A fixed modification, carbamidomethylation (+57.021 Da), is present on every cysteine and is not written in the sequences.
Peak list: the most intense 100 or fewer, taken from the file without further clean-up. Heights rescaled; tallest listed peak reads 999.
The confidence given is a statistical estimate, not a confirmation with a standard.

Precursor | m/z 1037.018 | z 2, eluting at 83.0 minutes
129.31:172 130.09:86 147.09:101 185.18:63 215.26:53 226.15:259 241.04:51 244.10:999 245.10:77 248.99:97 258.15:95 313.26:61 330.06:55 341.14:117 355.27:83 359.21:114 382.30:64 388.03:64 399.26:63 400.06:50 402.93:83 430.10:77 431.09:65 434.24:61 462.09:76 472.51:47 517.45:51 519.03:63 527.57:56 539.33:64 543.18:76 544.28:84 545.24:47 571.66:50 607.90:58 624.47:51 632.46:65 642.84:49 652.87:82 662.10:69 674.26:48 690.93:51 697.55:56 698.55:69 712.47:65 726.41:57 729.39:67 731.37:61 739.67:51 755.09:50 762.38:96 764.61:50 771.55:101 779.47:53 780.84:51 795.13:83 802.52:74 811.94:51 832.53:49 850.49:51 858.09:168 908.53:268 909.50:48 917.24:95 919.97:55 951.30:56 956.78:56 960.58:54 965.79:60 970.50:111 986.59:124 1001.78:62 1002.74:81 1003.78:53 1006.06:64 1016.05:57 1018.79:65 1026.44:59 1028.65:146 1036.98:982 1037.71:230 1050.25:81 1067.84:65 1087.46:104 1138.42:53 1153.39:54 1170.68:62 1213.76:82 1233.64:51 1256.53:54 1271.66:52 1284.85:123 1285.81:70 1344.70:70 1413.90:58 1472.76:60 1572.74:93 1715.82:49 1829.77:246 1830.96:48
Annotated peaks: 147.09 = y1, 226.15 = y2-H2O, 244.10 = y2, 258.15 = b3, 341.14 = b4-H2O or y3-H2O, 359.21 = y3 or b4, 430.10 = y4, 543.18 = y5, 642.84 = y11++, 712.47 = y6-NH3, 729.39 = y6, 771.55 = b7-H2O, 858.09 = y14++ or b15++, 908.53 = y15++, 986.59 = y8, 1087.46 = b10, 1213.76 = y10, 1284.85 = y11, 1285.81 = y11 13C, 1344.70 = b12, 1413.90 = y12, 1829.77 = b16, 1830.96 = b16 13C
Candidate: SGLTWDEANLKEWLADPK
ID confidence: 99%
Modified residues: none | Chemical formula: C94H141N23O30 | Monoisotopic mass: 2072.0215 Da | Backbone bonds with an ion: 10 of 17 | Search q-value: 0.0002 | Source protein: C-type cytochrome (cycA, A0A1S1P5L5) | Taxon: Methylorubrum extorquens | Observed mass: 2072.021 Da | Residues the ladder does not order: S1-L3, T4-D6, N9-L10, K11-E12, A15-D16

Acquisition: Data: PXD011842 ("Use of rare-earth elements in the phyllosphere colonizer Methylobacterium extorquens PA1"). The sample comes from Methylorubrum extorquens PA1. Sample conditions: strain: PA1; material: bacterial cells. The peptides result from digestion with trypsin. These are HCD spectra acquired on Orbitrap Fusion. Expect fragment mass errors of up to 0.5 m/z.